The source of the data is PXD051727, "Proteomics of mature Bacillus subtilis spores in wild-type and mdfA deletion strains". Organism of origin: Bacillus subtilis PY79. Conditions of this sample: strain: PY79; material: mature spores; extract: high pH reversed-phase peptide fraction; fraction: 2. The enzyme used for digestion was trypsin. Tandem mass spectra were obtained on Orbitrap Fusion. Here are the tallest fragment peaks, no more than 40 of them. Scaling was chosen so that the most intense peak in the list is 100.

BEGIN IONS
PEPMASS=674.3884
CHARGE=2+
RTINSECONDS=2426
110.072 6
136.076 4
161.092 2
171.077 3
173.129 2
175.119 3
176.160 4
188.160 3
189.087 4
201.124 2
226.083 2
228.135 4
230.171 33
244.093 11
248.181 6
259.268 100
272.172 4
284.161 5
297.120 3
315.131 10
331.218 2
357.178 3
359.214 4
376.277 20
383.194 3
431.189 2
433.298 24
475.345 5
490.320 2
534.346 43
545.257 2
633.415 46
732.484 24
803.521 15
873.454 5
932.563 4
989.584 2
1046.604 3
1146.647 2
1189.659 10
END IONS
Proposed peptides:
1) TSLNEAVVTGK[TMT6plex] - very high
Formula: C55[13C]4H103N14[15N]O20 | Precursor error: +1.0 ppm | Matched intensity: 61% | Backbone bonds with an ion: 9 of 10 | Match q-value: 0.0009 | Order not fixed by the main ion series: T1-S2
Annotation:
a2	161.092
b2-H2O	171.077
SL-CO internal	173.129
b2	189.087
SL internal	201.124
NE-H2O internal	226.083
LN internal	228.135
cleaved tag	230.171
NE internal	244.093
b3-H2O	284.161
NEA-H2O internal	297.120
NEA internal	315.131
LNE internal	357.178
y1	376.277
y2	433.298
y3	534.346
b5	545.257
y4	633.415
y5	732.484
y6	803.521
y7	932.563
y8	1046.604